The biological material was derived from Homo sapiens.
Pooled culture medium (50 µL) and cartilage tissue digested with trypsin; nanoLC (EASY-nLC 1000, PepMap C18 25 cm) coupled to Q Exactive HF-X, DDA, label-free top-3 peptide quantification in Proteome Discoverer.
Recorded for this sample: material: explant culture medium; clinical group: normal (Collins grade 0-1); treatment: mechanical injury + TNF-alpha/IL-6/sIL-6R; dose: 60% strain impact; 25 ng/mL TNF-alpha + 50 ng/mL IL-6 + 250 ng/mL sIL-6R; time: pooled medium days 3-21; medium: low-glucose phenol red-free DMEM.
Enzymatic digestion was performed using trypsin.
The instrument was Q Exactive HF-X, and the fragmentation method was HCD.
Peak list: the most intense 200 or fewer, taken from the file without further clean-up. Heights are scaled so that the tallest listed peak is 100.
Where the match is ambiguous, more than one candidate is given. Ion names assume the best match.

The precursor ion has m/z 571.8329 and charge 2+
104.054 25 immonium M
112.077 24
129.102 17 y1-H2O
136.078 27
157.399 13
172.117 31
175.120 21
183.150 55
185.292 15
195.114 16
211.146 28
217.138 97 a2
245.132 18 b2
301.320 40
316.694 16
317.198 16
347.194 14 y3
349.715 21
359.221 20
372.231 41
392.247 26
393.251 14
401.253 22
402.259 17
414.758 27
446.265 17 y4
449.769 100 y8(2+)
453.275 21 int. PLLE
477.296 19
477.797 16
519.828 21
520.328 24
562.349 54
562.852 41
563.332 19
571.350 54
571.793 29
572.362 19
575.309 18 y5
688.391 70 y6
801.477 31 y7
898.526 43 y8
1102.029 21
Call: MLPLLEVAEK
Estimated confidence: 0.99
Modified residues: none | Intensity explained: 37% | Backbone bonds with an ion: 6 of 9 | Protein: Olfactomedin-like protein 3 (OLFML3, Q9NRN5) | Location: 62-71 | Neutral mass: 1141.651 Da | Residues whose order the peaks leave open: M1-L2, A8-K10